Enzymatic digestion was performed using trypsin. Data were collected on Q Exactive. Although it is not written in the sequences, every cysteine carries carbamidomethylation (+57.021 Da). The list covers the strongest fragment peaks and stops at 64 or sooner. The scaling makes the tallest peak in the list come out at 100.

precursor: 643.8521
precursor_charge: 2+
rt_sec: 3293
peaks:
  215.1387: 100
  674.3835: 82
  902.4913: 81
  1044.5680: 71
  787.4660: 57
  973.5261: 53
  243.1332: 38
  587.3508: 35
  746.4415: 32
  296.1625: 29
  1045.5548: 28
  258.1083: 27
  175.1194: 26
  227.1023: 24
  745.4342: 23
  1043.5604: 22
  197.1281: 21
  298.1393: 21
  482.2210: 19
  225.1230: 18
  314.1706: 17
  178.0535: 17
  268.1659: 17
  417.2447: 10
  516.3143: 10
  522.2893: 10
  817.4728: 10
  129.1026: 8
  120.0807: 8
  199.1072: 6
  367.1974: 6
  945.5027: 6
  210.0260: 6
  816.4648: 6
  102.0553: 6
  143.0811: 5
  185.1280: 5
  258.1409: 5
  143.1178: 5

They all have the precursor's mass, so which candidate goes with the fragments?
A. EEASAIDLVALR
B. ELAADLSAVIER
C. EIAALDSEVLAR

ELAADLSAVIER, labeled B. For the b and y ions, the match counts are 1 for A, 11 for B and 8 for C.

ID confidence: 99%
Ions assigned:
a1: 102.06
int. AA: 143.08
y1: 175.12
int. LA: 185.13
a2: 215.14
b2-H2O: 225.12
b2: 243.13
int. AAD: 258.11
b3-H2O: 296.16
b3: 314.17
b4-H2O: 367.20
y3: 417.24
b5-H2O: 482.22
y4: 516.31
y5: 587.35
y6: 674.38
y7: 787.47
y8: 902.49
y9: 973.53
y10: 1044.57